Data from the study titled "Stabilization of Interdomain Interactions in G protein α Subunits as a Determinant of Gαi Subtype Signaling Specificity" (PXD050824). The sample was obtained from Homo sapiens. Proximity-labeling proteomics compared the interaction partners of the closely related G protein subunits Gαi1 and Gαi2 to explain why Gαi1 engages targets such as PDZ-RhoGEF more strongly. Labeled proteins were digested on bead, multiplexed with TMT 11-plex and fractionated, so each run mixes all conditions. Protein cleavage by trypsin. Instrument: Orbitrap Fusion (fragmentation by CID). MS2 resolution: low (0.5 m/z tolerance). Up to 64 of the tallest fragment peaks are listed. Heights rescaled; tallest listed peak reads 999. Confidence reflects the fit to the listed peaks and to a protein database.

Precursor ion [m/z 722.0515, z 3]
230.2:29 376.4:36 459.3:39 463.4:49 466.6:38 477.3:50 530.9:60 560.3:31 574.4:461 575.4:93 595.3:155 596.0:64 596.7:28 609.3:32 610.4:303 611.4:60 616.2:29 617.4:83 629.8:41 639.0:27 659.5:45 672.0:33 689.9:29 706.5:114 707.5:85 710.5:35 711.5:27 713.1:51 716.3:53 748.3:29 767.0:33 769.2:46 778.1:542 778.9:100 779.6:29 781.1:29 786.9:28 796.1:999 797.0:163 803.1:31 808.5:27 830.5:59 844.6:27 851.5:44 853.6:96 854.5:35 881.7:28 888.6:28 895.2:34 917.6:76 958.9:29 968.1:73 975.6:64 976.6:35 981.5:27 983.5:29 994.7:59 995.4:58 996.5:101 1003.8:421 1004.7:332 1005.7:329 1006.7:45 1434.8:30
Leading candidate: [TMT6plex]-TQN[Deamidated]K[TMT6plex]EESYDFSK[TMT6plex] - 99%
Modified residues: a TMT 6/10/11-plex tag on the N-terminus, deamidation on N3, a TMT 6/10/11-plex tag on K4 and a TMT 6/10/11-plex tag on K12; Formula: C87[13C]12H153N18[15N]3O32; Calculated mass: 2163.1304 Da; Precursor mass error: +1.0 ppm; Explained intensity: 51%; Backbone bonds with an ion: 9 of 11; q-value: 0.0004; Protein match: Tight junction protein 2 (TJP2, Q9UDY2); Protein positions: 1000-1011; Species: Homo sapiens; Observed mass: 2163.133 Da; Residues the ladder does not order: Y8-D9
Marked peaks:
230.2 29 unknown
376.4 36 y1+
459.3 39 b2+
463.4 49 y2+
466.6 38 unknown
477.3 50 unknown
530.9 60 unknown
560.3 31 unknown
574.4 461 b3+
575.4 93 b3+ isotope
595.3 155 b6++
596.0 64 unknown
596.7 28 unknown
609.3 32 unknown
610.4 303 y3+
611.4 60 y3+ isotope
616.2 29 unknown
617.4 83 y8++
629.8 41 unknown
639.0 27 b7++
659.5 45 unknown
672.0 33 unknown
689.9 29 unknown
706.5 114 unknown
707.5 85 unknown
710.5 35 unknown
711.5 27 unknown
713.1 51 unknown
716.3 53 unknown
748.3 29 unknown
767.0 33 unknown
769.2 46 unknown
778.1 542 b9++
778.9 100 unknown
779.6 29 unknown
781.1 29 unknown
786.9 28 unknown
796.1 999 y9++
797.0 163 unknown
803.1 31 unknown
808.5 27 unknown
830.5 59 unknown
844.6 27 unknown
851.5 44 b10++
853.6 96 y10++
854.5 35 unknown
881.7 28 unknown
888.6 28 y5+
895.2 34 b11++
917.6 76 y11++
958.9 29 unknown
968.1 73 unknown
975.6 64 y6+
976.6 35 y6+ isotope
981.5 27 unknown
983.5 29 unknown
994.7 59 unknown
995.4 58 unknown
996.5 101 unknown
1003.8 421 unknown
1004.7 332 unknown
1005.7 329 unknown
1006.7 45 unknown
1434.8 30 unknown